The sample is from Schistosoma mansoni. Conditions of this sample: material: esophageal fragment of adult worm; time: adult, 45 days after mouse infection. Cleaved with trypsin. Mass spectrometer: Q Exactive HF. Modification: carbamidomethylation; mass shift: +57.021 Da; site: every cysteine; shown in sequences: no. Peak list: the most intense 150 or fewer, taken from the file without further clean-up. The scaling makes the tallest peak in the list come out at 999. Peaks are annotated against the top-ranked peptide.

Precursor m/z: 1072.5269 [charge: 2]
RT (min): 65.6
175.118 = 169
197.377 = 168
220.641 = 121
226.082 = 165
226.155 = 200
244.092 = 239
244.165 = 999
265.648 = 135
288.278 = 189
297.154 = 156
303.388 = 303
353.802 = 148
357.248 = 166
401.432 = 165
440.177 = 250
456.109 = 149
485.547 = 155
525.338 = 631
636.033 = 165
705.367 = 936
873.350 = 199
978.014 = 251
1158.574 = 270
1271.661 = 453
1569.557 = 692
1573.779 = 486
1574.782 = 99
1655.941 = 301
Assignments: y2+ +PK = 244.165, y3+ +L = 357.248, y5+ +PA = 525.338, y10+ = 1158.574, y11+ +L = 1271.661, y14+ +SSQ = 1573.779, b2+ +EN = 244.092, y2-H2O+ = 226.155, b2-H2O+ = 226.082, b4-H2O+ = 440.177, y14+ M+1 = 1574.782
Match: ENVDLSSQLNEQDFPALPK (strong)
Precursor error: -1.9 ppm
Explained intensity: 47%
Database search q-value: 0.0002
Source protein: Vigilin (A0A5K4FAU6)
Protein positions: 3-21
Organism: Schistosoma mansoni
Order not fixed by the main ion series: E1-N2, V3-L5, S6-Q8, N10-F14, P15-A16, P18-K19